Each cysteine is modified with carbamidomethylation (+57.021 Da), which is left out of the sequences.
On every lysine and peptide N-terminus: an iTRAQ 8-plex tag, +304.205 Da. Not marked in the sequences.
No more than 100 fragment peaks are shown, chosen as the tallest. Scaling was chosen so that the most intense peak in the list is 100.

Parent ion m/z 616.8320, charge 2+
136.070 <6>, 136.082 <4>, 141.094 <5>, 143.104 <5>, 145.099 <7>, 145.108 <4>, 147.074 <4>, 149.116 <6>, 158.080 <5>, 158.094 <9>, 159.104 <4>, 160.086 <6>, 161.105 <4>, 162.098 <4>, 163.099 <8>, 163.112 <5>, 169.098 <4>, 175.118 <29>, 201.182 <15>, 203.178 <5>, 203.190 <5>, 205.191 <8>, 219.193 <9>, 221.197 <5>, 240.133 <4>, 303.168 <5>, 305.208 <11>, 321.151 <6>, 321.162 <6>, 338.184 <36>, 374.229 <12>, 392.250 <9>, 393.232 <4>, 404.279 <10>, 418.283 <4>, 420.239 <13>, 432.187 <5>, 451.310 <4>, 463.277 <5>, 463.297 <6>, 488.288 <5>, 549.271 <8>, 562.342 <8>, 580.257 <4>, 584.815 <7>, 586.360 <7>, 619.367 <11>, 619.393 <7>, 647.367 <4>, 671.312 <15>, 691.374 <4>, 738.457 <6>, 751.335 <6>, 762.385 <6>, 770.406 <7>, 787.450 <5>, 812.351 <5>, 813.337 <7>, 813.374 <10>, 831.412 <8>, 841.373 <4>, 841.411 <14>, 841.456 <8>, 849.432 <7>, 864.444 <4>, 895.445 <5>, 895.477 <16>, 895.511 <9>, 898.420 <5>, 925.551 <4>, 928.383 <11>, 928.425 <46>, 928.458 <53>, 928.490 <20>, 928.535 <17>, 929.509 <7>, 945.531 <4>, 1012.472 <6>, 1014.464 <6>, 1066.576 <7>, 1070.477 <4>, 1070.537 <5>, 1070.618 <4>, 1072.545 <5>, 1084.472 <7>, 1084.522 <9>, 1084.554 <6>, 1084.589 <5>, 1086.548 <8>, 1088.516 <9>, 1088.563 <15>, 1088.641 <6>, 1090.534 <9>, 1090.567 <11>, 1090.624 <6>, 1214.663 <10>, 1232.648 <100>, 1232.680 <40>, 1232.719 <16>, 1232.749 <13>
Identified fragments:
1232.648  precursor+
338.184  y2+
175.118  y1+
895.477  b6+
671.312  y5+
841.411  y7+
619.367  b4+
305.208  intact tag
158.094  y1-NH3+
392.250  b1+
562.342  b3+
321.151  y2-NH3+
463.277  b2+
Putative peptide: SAVGFEYR - near certain
PTMs: only the fixed ones | Elemental formula: C49[13C]7H85N14[15N]O16 | Error: -0.8 ppm | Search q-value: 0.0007 | Source protein: SH3 domain-containing protein (CTTN, A0ABI8AHJ4) | Organism: Felis catus | Neutral mass: 1231.649 Da | Stretches of unproven order: F5-E6

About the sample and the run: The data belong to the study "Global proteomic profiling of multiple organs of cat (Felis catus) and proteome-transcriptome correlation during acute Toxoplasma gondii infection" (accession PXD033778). Species: Felis catus. The protease used was trypsin. Acquisition was done on TripleTOF 5600.